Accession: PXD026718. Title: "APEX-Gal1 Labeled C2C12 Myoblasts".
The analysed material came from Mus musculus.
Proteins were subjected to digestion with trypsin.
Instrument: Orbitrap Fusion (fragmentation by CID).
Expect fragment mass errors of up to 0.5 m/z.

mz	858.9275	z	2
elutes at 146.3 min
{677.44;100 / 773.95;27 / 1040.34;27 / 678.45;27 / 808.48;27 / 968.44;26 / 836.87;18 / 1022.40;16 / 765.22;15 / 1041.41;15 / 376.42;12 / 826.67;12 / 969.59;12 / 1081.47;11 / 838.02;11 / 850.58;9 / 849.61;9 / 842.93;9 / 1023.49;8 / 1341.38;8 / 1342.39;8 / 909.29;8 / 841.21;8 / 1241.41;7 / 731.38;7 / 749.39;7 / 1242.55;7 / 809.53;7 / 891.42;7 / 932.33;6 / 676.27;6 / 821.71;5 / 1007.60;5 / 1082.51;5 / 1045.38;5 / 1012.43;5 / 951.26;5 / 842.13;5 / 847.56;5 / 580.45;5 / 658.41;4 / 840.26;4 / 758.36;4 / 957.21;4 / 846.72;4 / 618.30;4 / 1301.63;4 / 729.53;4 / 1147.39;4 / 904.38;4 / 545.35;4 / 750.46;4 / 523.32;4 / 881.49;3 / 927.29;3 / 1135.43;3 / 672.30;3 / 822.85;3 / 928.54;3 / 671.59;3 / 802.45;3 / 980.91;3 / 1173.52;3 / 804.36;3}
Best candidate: IGGFTC(cam)LC(cam)MPGFK(tmt)
Match probability: 0.99
Precursor mass error: +0.2 ppm; Share of listed intensity explained: 67%; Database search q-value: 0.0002; Observed mass: 1715.840 Da
Annotation: y1 376.42, y2 523.32, y3 580.45, b6-18 618.30, y4 677.44, y4 isotope 678.45, b7-18 731.38, b7 749.39, b7 isotope 750.46, y11^2 773.95, y12^2 802.45, y5 808.48, y5 isotope 809.53, prec-18^2 849.61, b8-18 891.42, b8 909.29, y6 968.44, y6 isotope 969.59, b9-18 1022.40, b9-18 isotope 1023.49, b9 1040.34, b9 isotope 1041.41, y7 1081.47, y7 isotope 1082.51, y8 1241.41, y8 isotope 1242.55, b12 1341.38, b12 isotope 1342.39